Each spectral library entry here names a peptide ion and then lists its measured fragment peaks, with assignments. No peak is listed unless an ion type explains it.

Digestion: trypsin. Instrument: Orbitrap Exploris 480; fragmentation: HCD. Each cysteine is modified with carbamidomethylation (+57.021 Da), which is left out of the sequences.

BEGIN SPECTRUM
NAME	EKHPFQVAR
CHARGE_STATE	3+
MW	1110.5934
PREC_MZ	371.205
Mass,relative abundance %,Ion
101.071,20,imm. Q
102.055,22,a1
110.071,88,imm. H
112.087,8,imm. R-17
120.081,77,imm. F
158.092,11,y1-17
175.119,91,y1
189.100,10,b3-18^2
217.133,52,int PF-28
229.130,15,y2-17
235.119,8,int HP
240.134,20,b2-18
245.128,16,int PF
246.156,62,y2
345.224,97,y3
350.692,32,y6-17^2
359.206,37,y6^2
365.201,38,prec-18^3
373.186,7,int PFQ
375.190,6,b6-18^2
377.193,36,b3-18
395.204,13,b3
427.735,6,y7^2
455.272,11,y4-18
456.256,53,y4-17
473.283,100,y4
474.245,10,b4-18
603.326,18,y5-17
620.351,53,y5
717.405,28,y6
749.371,7,b6-18
END SPECTRUM
Assignment confidence: secure, 99%

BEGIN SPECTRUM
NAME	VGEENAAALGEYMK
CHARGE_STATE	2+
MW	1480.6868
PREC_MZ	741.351
Mass,relative abundance %,Ion
102.055,23,imm. E
129.102,19,a2
130.086,7,y1-17
136.076,17,imm. Y
147.113,20,y1
157.097,30,b2
157.134,5,int AL-28
158.092,4,int NA-28
159.076,8,int GE-28
171.113,6,int LG
185.128,5,int AL
186.087,5,int NA
187.071,20,int GE
214.119,4,int AAA
231.098,4,int EE-28
241.082,6,int EE-18
244.093,7,int EN
258.144,9,a3
259.093,10,int EE
278.153,12,y2
286.140,26,b3
297.119,4,int ENA-18
298.103,4,int GEE-18
315.130,4,int ENA
316.114,16,int GEE
328.162,4,int NAAA
350.134,6,int GEY
415.182,14,b4
430.158,5,int GEEN
441.217,22,y3
512.199,17,b5-17
529.227,5,b5
570.256,5,y4
583.236,11,b6-17
600.260,10,b6
627.280,51,y5
811.402,69,y7
882.439,100,y8
953.475,46,y9
1067.519,49,y10
1178.546,5,y11-18
1196.562,22,y11
1325.602,5,y12
1382.625,22,y13
END SPECTRUM
Assignment confidence: secure, 99%